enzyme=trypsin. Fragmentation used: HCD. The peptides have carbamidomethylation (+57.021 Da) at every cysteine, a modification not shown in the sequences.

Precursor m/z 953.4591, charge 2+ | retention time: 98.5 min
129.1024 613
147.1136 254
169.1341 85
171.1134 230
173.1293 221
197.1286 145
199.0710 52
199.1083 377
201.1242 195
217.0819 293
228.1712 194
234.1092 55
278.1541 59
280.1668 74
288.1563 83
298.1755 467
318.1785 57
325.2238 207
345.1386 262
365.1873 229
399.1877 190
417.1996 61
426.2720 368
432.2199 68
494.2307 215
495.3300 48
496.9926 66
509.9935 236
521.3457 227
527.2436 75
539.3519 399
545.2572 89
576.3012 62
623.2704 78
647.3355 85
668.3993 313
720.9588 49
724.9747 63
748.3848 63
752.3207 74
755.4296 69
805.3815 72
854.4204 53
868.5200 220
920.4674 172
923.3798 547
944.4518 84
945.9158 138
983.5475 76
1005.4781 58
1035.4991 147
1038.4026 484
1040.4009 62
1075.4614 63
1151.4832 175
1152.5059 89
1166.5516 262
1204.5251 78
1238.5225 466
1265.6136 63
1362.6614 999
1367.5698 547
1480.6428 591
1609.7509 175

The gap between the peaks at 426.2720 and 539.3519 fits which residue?
A residue mass of 113.0841, that of leucine or isoleucine (L/I), matches the observed gap of 113.0799.

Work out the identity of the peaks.
- y1, 147.1136
- y2, 278.1541
- y3, 365.1873
- y4, 494.2307
- y5, 623.2704
- y6, 752.3207
- y8, 923.3798
- y9, 1038.4026
- y10, 1151.4832
- y11, 1238.5225
- y12, 1367.5698
- y13, 1480.6428
- y15^2, 854.4204
- b2, 199.1083
- b3, 298.1755
- b4, 426.2720
- b5, 539.3519
- b6, 668.3993
- b7, 755.4296
- b8, 868.5200
- b9, 983.5475
- y1-H2O, 129.1024
- b3-H2O, 280.1668
- b5-H2O, 521.3457
- a2, 171.1134
- parent-H2O^2, 944.4518
- internal-PV-CO, 169.1341
- internal-SI-CO, 173.1293
- internal-PV, 197.1286
- internal-ES-H2O, 199.0710
- internal-SI, 201.1242
- internal-ES, 217.0819
- internal-VK, 228.1712
- internal-PVK, 325.2238

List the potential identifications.
TPVKLESIDGNEEESMK, probability 99%

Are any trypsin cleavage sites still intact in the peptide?
1, after K4.